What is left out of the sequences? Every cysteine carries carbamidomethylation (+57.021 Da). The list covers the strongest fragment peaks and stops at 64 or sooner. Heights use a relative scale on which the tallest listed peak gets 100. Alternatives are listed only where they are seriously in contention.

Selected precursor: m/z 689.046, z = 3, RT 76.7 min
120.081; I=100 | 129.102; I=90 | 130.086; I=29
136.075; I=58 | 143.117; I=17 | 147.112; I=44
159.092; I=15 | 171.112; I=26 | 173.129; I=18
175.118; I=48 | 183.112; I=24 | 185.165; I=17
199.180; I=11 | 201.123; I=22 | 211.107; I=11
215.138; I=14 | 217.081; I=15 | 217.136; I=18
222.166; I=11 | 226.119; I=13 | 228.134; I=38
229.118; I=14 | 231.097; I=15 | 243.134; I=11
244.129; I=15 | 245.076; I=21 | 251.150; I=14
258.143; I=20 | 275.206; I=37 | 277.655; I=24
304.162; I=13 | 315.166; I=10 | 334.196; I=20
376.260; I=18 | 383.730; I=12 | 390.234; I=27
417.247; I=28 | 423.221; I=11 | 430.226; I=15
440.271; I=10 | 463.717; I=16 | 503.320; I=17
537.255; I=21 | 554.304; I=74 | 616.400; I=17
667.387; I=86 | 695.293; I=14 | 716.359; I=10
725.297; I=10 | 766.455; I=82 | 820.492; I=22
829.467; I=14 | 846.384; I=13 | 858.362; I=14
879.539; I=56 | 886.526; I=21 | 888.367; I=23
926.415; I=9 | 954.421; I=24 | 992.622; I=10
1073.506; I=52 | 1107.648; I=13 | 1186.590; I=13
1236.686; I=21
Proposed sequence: LNSGKDTIEDILVLHLER
Assignment confidence: very high, 99%
Formula: C90H153N25O30 | Bond coverage: 13 of 17 | From protein: Type II inositol 1,4,5-trisphosphate 5-phosphatase (Inpp5b, Q8K337) | Protein positions: 750-767 | Protein's organism: Mus musculus | Precursor neutral mass: 2064.116 Da | Residues whose order the peaks leave open: L1-N2, G4-T7
Peak assignments: 175.118 y1; 304.162 y2; 417.247 y3; 554.304 y4; 277.655 y4(2+); 667.387 y5; 334.196 y5(2+); 766.455 y6; 383.730 y6(2+); 879.539 y7; 440.271 y7(2+); 992.622 y8; 1107.648 y9; 1236.686 y10; 228.134 b2; 315.166 b3; 716.359 b7; 1073.506 b10; 537.255 b10(2+); 1186.590 b11; 211.107 b2-17; 201.123 DI-28 internal; 215.138 TI internal; 217.081 DT internal; 229.118 DI internal; 243.134 IE internal; 244.129 KD internal; 245.076 ED internal; 251.150 LH internal

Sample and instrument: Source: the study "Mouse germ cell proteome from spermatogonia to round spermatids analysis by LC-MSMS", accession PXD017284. The sample originates from Mus musculus. The sample: material: male germ cells; fraction: fraction 3. Peptides were generated by digestion with trypsin. How were the spectra acquired? On Q Exactive HF, using HCD.